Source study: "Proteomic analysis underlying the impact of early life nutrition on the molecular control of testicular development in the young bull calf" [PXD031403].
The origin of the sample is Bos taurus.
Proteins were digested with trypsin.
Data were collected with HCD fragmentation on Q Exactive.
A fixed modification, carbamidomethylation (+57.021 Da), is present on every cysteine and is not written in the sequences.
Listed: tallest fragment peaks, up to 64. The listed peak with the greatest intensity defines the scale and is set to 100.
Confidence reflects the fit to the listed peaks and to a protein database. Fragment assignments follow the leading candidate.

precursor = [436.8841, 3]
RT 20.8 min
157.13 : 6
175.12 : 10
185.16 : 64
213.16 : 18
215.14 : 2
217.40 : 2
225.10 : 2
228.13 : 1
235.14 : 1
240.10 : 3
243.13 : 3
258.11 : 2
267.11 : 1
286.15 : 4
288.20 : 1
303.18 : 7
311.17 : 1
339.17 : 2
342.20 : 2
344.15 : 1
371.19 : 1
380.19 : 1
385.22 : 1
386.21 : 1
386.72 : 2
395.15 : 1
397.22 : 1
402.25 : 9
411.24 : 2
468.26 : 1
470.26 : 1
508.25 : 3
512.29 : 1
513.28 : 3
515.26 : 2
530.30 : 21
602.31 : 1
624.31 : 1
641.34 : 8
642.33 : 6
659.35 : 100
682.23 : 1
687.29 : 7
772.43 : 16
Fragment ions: b2 at 267.11; b3 at 380.19; b4 at 508.25; b5^2 at 311.17; y5-CH4SO at 624.31
Rank 1: HELQLEQM[Oxidation]HK
Confidence: 0.90
Mods: oxidation on M8
Chemical formula: C55H89N17O18S
Theoretical neutral mass: 1307.6292 Da
Error: +1.0 ppm
Explained intensity: 2%
Precursor neutral mass: 1307.630 Da
Residues the ladder does not order: H1-E2, E6-K10
Probable co-eluting peptide: VIEQVQR, charge 2, m/z 436.25; its peaks: y1 at 175.12; b2 at 213.16; y2 at 303.18; b3 at 342.20; y3 at 402.25; b4 at 470.26; y4 at 530.30; y5 at 659.35; y6 at 772.43